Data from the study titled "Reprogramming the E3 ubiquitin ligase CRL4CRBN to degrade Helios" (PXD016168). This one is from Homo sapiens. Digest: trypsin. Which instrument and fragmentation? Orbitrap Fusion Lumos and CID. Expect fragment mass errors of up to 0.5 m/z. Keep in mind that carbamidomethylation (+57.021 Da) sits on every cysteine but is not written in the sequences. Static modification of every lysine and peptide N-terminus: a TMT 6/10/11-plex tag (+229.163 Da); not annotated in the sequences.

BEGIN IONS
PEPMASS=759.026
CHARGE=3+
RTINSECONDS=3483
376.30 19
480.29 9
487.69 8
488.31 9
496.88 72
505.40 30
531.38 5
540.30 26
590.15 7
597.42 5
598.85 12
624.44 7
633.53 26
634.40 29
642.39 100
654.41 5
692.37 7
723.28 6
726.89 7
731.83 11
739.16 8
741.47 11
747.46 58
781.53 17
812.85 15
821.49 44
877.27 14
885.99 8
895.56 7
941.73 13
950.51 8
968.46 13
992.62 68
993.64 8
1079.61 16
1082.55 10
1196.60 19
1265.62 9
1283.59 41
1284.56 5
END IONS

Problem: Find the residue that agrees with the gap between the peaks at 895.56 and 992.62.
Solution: The spacing of 97.06 matches proline (P), whose residue mass is 97.05.

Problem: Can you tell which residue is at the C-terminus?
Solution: Lysine, i.e. K.

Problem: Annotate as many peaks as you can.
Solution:
m/z 376.30: y1
m/z 505.40: y2
m/z 634.40: y3
m/z 781.53: y4
m/z 895.56: y5
m/z 992.62: y6
m/z 496.88: y6++
m/z 1079.61: y7
m/z 540.30: y7++
m/z 597.42: y8++
m/z 654.41: y9++
m/z 480.29: b2
m/z 692.37: b4
m/z 968.46: b6
m/z 1082.55: b7
m/z 1196.60: b8
m/z 598.85: b8++
m/z 1283.59: b9
m/z 642.39: b9++
m/z 885.99: b13++
m/z 488.31: y2-NH3
m/z 531.38: y7-H2O++
m/z 1265.62: b9-H2O
m/z 633.53: b9-H2O++
m/z 739.16: b11-H2O++
m/z 821.49: b5 or b12++
m/z 941.73: b14-H2O++ or y14++
m/z 993.64: y6 M+1
m/z 1284.56: b9 M+1

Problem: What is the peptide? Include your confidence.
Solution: {"YSPDEM(+15.99)NNSPNFEEK": "99%"}

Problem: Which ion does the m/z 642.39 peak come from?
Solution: At m/z 642.39 the ion is b9++, which denotes the first 9 residues (YSPDEMNNS), charge 2+.